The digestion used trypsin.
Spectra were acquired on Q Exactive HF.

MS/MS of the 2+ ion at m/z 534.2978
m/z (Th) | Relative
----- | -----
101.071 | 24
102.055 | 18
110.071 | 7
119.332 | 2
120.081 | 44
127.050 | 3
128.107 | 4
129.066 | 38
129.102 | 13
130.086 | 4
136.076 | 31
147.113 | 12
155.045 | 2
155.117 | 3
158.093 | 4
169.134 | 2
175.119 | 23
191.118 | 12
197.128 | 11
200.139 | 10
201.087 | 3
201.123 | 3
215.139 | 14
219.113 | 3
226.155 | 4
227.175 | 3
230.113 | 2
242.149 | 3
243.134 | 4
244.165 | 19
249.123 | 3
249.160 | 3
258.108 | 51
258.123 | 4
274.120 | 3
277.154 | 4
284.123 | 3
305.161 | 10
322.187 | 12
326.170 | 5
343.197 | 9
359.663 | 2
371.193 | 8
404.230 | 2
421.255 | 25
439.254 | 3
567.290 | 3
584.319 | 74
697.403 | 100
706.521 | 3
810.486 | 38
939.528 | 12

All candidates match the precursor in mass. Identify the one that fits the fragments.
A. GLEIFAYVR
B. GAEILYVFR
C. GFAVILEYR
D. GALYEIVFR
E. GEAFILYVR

Selected: B, GAEILYVFR. Looking at matched b and y ions, we get 1 for A, 10 for B, 1 for C, 6 for D and 3 for E.

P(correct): 0.99
Labelled peaks: 175.119 -> y1; 322.187 -> y2; 421.255 -> y3; 584.319 -> y4; 697.403 -> y5; 810.486 -> y6; 939.528 -> y7; 129.066 -> b2; 258.108 -> b3; 371.193 -> b4; 158.093 -> y1-NH3; 305.161 -> y2-NH3; 404.230 -> y3-NH3; 567.290 -> y4-NH3; 101.071 -> a2; 230.113 -> a3; 343.197 -> a4; 201.087 -> internal AE; 215.139 -> internal EI-CO; 227.175 -> internal IL; 243.134 -> internal EI; 249.160 -> internal LY-CO; 277.154 -> internal LY; 102.055 -> imm E; 120.081 -> imm F; 136.076 -> imm Y